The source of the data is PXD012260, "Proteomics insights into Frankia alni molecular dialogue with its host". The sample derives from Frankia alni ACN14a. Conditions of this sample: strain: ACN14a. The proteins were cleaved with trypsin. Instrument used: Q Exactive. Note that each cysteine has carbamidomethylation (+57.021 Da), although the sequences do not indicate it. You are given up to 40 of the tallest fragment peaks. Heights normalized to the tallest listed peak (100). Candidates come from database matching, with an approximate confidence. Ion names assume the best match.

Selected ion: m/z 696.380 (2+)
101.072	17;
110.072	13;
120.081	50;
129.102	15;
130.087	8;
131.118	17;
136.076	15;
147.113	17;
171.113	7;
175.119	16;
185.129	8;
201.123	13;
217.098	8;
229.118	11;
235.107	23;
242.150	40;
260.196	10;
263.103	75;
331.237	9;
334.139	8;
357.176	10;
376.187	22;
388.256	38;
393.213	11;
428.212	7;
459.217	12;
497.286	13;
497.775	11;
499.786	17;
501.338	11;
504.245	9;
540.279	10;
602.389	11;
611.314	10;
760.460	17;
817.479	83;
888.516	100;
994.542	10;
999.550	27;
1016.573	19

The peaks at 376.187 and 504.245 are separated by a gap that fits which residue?
Gap 128.058: glutamine (Q), residue mass 128.059.

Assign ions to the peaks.
147.11 is y1 +K; 260.20 is y2 +I; 331.24 is y3 +A; 388.26 is y4 +G; 501.34 is y5 +I; 602.39 is y6 +T; 760.46 is y8 +GT; 817.48 is y9 +G; 888.52 is y10 +A; 1016.57 is y11 +Q; 263.10 is b2 +FD; 376.19 is b3 +L; 504.25 is b4 +Q; 129.10 is y1-18; 130.09 is y1-17; 999.55 is y11-17; 499.79 is y11-18(2+); 235.11 is a2; 171.11 is internal-IG; 185.13 is internal-AI; 201.12 is internal-DL-28; 229.12 is internal-DL; 242.15 is internal-LQ; 357.18 is internal-DLQ; 428.21 is internal-DLQA; 101.07 is imm(Q); 120.08 is imm(F)

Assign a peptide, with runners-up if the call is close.
#1 FDLQAGGTTIGAIK (firm, 99%)

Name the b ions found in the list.
b2, b3 and b4.